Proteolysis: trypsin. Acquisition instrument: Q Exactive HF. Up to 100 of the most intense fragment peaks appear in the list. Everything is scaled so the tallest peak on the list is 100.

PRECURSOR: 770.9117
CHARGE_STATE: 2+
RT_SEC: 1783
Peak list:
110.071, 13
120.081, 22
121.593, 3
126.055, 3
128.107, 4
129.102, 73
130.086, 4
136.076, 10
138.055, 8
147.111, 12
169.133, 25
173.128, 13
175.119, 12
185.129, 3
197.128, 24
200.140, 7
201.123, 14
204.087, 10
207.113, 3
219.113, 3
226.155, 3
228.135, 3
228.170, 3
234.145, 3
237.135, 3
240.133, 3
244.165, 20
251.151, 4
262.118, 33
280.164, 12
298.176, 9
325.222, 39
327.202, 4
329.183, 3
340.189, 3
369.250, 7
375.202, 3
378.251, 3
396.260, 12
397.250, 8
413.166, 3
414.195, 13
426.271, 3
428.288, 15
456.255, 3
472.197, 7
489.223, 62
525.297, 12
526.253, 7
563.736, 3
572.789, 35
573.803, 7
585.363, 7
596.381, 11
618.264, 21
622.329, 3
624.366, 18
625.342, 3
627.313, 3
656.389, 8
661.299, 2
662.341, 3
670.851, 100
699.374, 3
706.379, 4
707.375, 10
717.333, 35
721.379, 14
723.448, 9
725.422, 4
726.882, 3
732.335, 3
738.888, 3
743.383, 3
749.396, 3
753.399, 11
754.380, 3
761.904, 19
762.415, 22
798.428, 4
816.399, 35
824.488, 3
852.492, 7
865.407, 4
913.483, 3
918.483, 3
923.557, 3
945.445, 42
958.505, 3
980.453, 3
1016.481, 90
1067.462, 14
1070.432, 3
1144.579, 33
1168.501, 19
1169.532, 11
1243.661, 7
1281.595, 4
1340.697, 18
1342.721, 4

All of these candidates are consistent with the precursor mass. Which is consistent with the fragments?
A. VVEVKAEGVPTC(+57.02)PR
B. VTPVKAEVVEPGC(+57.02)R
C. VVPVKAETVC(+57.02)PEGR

B, namely VTPVKAEVVEPGC(+57.02)R.

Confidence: 99%
Labelled peaks: int. PV-CO at 169.133; a2 at 173.128; y1 at 175.119; int. PV at 197.128; int. KA at 200.140; b2 at 201.123; int. VK at 228.170; b3-H2O at 280.164; b3 at 298.176; int. PVK at 325.222; int. KAE at 329.183; a4 at 369.250; int. PVKA at 396.260; b4 at 397.250; int. TPVK at 426.271; y4-NH3 at 472.197; y4 at 489.223; y10 2+ at 572.789; b6 at 596.381; y5 at 618.264; y11 2+ at 622.329; y12-NH3 2+ at 662.341; y12 2+ at 670.851; y6 at 717.333; y13 2+ at 721.379; b7 at 725.422; precursor-H2O 2+ at 761.904; y7 at 816.399; b8 at 824.488; b9 at 923.557; y8 at 945.445; y9 at 1016.481; y10 at 1144.579; y11 at 1243.661; y12 at 1340.697
Apparently also in the isolation window: FNITSDNTTNNSSK, charge 2, m/z 771.85; its peaks: y1 at 147.111; y2 at 234.145; b2 at 262.118; b3 at 375.202; y8 at 865.407; y10 at 1067.462; y11 at 1168.501; y12 at 1281.595